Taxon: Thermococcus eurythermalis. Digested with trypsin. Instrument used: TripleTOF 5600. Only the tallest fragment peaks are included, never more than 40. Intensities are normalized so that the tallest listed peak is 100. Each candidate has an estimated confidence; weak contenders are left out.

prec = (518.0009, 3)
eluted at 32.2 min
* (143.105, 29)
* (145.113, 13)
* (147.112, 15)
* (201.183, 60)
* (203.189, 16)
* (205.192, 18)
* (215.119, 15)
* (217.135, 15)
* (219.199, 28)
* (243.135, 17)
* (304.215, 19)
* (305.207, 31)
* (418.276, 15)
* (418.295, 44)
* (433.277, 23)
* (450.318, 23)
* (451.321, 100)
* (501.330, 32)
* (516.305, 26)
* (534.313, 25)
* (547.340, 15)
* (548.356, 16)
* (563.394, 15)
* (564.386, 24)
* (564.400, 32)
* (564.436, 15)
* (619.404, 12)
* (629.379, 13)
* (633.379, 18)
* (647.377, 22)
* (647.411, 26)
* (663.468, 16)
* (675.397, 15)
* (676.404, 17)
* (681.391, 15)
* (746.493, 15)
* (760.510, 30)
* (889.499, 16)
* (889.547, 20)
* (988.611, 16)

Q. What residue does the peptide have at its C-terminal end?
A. Lysine (K).

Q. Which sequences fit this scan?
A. (itraq8)-ITQLEVIK(itraq8) (prob. 99%)

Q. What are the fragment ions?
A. b_1+ 418.295, y_1+ 451.321, b_2-H2O+ 501.330, y_2+ 564.400, a_3+ 619.404, b_3-H2O+ 629.379, b_3+ 647.411, y_3+ 663.468, b_4+ 760.510, b_5+ 889.547, b_6+ 988.611

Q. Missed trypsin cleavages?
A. Missed sites: 0.

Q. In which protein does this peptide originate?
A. Uncharacterized protein (TEU_01815, A0A097QRR8), residues 708 to 715.